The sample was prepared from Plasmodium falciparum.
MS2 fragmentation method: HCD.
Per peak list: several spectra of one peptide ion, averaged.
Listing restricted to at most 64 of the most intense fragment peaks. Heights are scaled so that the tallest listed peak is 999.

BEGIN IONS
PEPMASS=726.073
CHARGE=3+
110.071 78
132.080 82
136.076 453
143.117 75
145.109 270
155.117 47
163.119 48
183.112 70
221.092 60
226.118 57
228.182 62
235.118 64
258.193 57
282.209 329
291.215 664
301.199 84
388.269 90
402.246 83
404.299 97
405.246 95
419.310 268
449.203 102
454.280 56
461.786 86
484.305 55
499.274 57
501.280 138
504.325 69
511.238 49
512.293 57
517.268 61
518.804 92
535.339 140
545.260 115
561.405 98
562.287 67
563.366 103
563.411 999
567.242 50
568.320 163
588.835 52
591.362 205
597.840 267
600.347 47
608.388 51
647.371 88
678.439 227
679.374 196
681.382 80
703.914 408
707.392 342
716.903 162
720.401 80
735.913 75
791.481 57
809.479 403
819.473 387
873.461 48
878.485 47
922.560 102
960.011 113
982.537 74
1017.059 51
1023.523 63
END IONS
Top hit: [+144.1021]-IYGLDLYGTNIMDK[+144.1021]K[+144.1021], confident
Calculated monoisotopic mass: 2175.1975 Da; Protein match: Plasmepsin V (PMV, Q8I6Z5); Position in protein: 344-358; Species: Plasmodium falciparum; Stretches of unproven order: G3-L4, G8-T9
Matched peaks:
| m/z | ion |
|---|---|
| 136.08 | imm. Y |
| 145.11 | tag ion |
| 221.09 | int(YG) |
| 258.19 | b1 |
| 282.21 | y2²⁺ |
| 291.22 | y1 |
| 405.25 | y4²⁺ |
| 449.20 | int(YGLD) |
| 461.79 | y5²⁺ |
| 518.80 | y6²⁺ |
| 563.37 | a4 |
| 563.41 | y2 |
| 588.84 | y8-H2O²⁺ |
| 591.36 | b4 |
| 597.84 | y8²⁺ |
| 678.44 | y3 |
| 679.37 | y9²⁺ |
| 720.40 | prec-NH3³⁺ |
| 735.91 | y10²⁺ |
| 791.48 | a6 |
| 809.48 | y4 |
| 819.47 | b6 |
| 878.49 | y13²⁺ |
| 922.56 | y5 |
| 960.01 | y14²⁺ |
| 982.54 | b7 |